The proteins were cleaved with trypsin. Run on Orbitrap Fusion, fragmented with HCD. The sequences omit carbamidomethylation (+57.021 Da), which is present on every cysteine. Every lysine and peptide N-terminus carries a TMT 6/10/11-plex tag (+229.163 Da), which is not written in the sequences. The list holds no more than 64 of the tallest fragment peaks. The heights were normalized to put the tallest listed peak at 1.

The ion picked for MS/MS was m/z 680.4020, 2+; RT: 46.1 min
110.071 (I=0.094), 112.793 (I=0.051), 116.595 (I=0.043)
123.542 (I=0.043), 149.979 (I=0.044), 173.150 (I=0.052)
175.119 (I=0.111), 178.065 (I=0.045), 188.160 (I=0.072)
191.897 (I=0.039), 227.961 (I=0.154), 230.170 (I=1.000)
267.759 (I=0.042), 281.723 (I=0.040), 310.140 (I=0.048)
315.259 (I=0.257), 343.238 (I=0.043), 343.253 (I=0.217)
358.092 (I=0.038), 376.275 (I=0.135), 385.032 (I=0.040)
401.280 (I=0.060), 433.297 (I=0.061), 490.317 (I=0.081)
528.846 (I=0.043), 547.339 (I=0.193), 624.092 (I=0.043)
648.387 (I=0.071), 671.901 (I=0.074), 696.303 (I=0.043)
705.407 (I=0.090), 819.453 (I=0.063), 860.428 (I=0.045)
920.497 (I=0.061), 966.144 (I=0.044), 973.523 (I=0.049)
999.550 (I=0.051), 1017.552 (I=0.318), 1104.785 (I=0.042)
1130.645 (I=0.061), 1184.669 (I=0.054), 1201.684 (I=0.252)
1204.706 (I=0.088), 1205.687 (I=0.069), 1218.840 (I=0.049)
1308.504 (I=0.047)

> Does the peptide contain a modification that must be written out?
Nope.

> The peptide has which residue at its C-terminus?
That is lysine (K).

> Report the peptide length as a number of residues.
Residues: 10.

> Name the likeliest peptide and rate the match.
LPTNGTGGGK - very high, 99%

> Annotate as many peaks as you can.
376.275 y1, 433.297 y2, 490.317 y3, 547.339 y4, 648.387 y5, 705.407 y6, 819.453 y7, 920.497 y8, 1017.552 y9, 343.253 b1, 315.259 a1, 230.170 cleaved tag

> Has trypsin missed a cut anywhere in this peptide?
Count: 0.

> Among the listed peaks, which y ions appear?
y1, y2, y3, y4, y5, y6, y7, y8 and y9.